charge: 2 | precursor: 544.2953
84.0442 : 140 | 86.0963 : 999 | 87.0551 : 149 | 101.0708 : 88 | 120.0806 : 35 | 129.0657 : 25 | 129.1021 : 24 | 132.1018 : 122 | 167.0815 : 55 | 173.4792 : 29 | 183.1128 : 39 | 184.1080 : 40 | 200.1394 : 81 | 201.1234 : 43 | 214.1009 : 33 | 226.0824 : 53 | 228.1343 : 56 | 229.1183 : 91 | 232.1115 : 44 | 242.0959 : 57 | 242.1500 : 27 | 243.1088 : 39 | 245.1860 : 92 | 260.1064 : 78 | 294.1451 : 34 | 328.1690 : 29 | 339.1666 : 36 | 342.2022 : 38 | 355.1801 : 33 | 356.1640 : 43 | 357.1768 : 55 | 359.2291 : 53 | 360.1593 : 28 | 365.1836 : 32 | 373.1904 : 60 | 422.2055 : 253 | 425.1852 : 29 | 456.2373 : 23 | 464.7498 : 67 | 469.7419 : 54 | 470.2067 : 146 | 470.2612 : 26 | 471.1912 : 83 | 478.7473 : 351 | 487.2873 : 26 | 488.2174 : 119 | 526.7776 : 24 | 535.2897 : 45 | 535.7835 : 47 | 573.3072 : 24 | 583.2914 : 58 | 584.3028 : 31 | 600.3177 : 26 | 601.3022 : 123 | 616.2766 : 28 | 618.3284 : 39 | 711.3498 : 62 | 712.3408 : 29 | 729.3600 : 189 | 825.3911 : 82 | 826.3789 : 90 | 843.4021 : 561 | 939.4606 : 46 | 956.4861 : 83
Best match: QMIDLQNLL (secure)
Calculated mass: 1086.5743 Da | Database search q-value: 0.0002 | Source protein: U3 small nucleolar RNA-associated protein 14 homolog A (UTP14A, Q9BVJ6) | Residues: 557-565 | Species: Homo sapiens | Neutral mass: 1086.576 Da | Residues the ladder does not order: Q1-M2
Fragment annotation: [(84.0442, "imm(Q-NH3)"), (86.0963, "imm(L/I)"), (87.0551, "imm(N)"), (101.0708, "a1"), (132.1018, "y1"), (200.1394, "NL-CO internal"), (201.1234, "ID-CO internal"), (228.1343, "NL internal"), (229.1183, "ID internal"), (232.1115, "a2"), (242.0959, "b2-H2O"), (242.1500, "LQ internal"), (243.1088, "QN internal"), (245.1860, "y2"), (260.1064, "b2"), (342.2022, "y3-NH3"), (355.1801, "b3-H2O"), (356.1640, "b3-NH3"), (357.1768, "DLQ internal"), (359.2291, "y3"), (360.1593, "MID internal"), (373.1904, "b3"), (470.2067, "b4-H2O"), (470.2612, "y4-NH3"), (471.1912, "b4-NH3"), (487.2873, "y4"), (488.2174, "b4"), (535.2897, "precursor-H2O²⁺"), (535.7835, "precursor-NH3²⁺"), (573.3072, "a5"), (583.2914, "b5-H2O"), (601.3022, "b5"), (711.3498, "b6-H2O"), (729.3600, "b6"), (825.3911, "b7-H2O"), (826.3789, "b7-NH3"), (843.4021, "b7"), (939.4606, "b8-NH3"), (956.4861, "b8")]

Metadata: Sample origin: Homo sapiens. The sample: run type: fraction series; strain: SK-N-MC expressing HLA-A*02:01; material: cells; health: Ewing sarcoma; treatment: interferon gamma; dose: 100 IU/mL; time: 24 h; extract: HLA class I peptides (bb7.2 immunoprecipitation); fraction: 9. A protease was not used on the sample before the peptides were measured. The fragmentation method was HCD, and the measurements were made on Orbitrap Fusion.